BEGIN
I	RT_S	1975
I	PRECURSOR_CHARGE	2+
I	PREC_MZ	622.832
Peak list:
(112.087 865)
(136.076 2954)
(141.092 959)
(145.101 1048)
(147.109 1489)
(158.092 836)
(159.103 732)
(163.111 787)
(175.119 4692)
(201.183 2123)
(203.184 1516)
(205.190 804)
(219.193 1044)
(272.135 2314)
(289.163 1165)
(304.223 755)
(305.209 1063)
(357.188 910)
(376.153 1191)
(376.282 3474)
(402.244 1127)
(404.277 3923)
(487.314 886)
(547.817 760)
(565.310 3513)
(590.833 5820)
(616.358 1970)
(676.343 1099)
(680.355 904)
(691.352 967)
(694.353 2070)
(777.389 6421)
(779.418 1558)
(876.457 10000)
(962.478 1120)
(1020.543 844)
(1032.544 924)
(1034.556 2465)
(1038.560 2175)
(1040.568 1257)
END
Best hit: (itraq8)-VM(ox)EYINR (99%)
Intensity explained: 54%; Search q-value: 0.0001; Residues whose order the peaks leave open: none
Peak identities:
imm. R-NH3 112.087
imm. Y 136.076
y1-NH3 158.092
y1 175.119
y2-NH3 272.135
y2 289.163
a1 376.282
y3 402.244
b1 404.277
y4 565.310
parent-CH4SO++ 590.833
b3-CH4SO 616.358
y5-H2O 676.343
b3 680.355
y5 694.353
y6-CH4SO 777.389

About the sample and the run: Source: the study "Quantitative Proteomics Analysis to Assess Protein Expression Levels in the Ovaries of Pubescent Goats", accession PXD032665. Species of origin: Capra hircus. Conditions of this sample: strain: Anhui white goat; material: ovary; itraq mix: prepubertal and pubertal ovaries. The digest was prepared with trypsin. MS used: Q Exactive HF.